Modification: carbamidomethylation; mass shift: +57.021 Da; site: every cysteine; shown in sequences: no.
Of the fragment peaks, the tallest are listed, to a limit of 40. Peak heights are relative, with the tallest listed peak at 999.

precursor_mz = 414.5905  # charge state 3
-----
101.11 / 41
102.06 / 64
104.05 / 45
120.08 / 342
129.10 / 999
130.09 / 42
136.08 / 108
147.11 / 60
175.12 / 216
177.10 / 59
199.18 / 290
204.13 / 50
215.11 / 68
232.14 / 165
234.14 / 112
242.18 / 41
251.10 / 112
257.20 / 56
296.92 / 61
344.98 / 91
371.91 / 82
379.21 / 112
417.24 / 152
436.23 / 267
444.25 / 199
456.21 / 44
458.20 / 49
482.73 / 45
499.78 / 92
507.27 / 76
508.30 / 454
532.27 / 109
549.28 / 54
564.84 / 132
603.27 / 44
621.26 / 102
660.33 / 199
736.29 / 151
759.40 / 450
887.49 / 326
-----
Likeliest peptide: IIKKVQDLER
Reliability: confident
Lower-ranked matches: nothing close
Error: -0.5 ppm
Intensity explained: 46%
From protein: Angiotensin-converting enzyme (ACE, P12821)
Protein's organism: Homo sapiens
Peak labels:
imm. K	101.11
imm. E	102.06
y1	175.12
a2	199.18
b4(2+)	242.18
int(KK)	257.20
y3	417.24
y7(2+)	444.25
y8-17(2+)	499.78
y8(2+)	508.30
y4	532.27
y9(2+)	564.84
y5	660.33
y6	759.40
y7	887.49

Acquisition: Species: Homo sapiens. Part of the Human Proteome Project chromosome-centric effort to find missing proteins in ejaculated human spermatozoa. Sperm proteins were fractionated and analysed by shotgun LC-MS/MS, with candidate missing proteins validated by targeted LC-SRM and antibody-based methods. Sample conditions: material: ejaculated spermatozoa. Digestion enzyme: trypsin. Fragmented by HCD.